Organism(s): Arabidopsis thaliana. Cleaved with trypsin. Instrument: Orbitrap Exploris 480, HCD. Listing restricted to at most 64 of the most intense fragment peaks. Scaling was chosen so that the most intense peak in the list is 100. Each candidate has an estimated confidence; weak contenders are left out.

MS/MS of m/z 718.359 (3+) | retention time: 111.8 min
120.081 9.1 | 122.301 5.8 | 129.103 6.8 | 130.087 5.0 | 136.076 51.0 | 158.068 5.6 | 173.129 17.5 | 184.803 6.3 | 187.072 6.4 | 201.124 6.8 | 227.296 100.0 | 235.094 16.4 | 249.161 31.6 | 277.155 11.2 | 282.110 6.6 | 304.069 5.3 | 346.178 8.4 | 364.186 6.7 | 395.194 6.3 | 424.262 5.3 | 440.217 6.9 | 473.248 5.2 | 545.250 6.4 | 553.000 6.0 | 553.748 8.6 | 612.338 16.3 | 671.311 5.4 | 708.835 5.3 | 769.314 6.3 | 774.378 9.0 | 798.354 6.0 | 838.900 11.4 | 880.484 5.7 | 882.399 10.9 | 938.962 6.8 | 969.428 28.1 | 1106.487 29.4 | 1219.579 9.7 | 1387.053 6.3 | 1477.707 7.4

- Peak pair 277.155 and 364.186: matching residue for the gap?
  That is a gap of 87.031, so it matches serine (S) (residue mass 87.032).

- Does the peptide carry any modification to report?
  Yes, record methylthio (MMTS) blocking on C14.

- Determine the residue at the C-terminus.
  Arginine (R).

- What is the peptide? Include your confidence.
  LYSLEAGSIIHSLC(mmts)FSPNR (confidence 0.99)

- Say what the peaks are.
  y(4) = 473.248 | y(6) = 769.314 | y(7) = 882.399 | y(8) = 969.428 | y(9) = 1106.487 | y(9)++ = 553.748 | y(10) = 1219.579 | y(14)++ = 774.378 | y(15)++ = 838.900 | y(17)++ = 938.962 | b(2) = 277.155 | b(3) = 364.186 | b(3)-H2O = 346.178 | a(2) = 249.161 | int SL-CO = 173.129 | int SL = 201.124 | imm. F = 120.081 | imm. Y = 136.076

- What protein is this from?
  Small ribosomal subunit protein RACK1y (RACK1B, Q9C4Z6), residues 228 to 246; it is shared, with other genes numbering 3.

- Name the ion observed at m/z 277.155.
  You are looking at b(2) at m/z 277.155, which corresponds to the first 2 residues (LY), charge 1+.

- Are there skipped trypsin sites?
  No site was missed.

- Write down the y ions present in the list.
  y4, y6, y7, y8, y9, y10, y14, y15 and y17.